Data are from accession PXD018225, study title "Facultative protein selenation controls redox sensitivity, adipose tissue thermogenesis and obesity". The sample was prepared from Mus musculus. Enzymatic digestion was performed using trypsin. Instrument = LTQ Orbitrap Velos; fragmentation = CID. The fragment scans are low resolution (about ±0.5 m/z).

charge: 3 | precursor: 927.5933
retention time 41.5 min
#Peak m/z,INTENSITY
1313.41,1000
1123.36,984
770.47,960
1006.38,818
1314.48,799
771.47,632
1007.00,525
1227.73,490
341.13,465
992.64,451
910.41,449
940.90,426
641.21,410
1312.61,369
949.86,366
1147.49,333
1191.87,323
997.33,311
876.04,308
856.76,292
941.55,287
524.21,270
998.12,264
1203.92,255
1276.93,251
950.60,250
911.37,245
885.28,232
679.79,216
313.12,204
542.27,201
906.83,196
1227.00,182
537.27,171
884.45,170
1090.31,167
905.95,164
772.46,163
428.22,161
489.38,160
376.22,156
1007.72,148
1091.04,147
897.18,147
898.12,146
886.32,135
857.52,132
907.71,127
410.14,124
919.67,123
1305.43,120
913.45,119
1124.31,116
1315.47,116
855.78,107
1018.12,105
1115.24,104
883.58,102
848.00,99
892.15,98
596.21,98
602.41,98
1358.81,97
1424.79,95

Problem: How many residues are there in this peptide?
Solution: Peptide length = 20 residues.

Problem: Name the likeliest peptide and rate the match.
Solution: (+229.16)-VAHPIRPK(+229.16)PPSATSIPAILK(+229.16), 98%

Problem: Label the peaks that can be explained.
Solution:
  770.47 y5
  1006.38 b15(2+)
  949.86 b14(2+)
  997.33 b15-H2O(2+)
  679.79 b8(2+)
  1227.00 y19(2+)
  537.27 b3
  1090.31 b17(2+)
  905.95 b13(2+)
  489.38 y2
  376.22 y1
  897.18 b13-H2O(2+)
  855.78 b12(2+)
  1018.12 y15(2+)
  883.58 y6
  602.41 y3

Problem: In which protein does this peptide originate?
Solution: Pre-mRNA-processing factor 19 (Prpf19, Q99KP6), residues 57 to 76.

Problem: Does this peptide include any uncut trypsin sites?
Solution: No.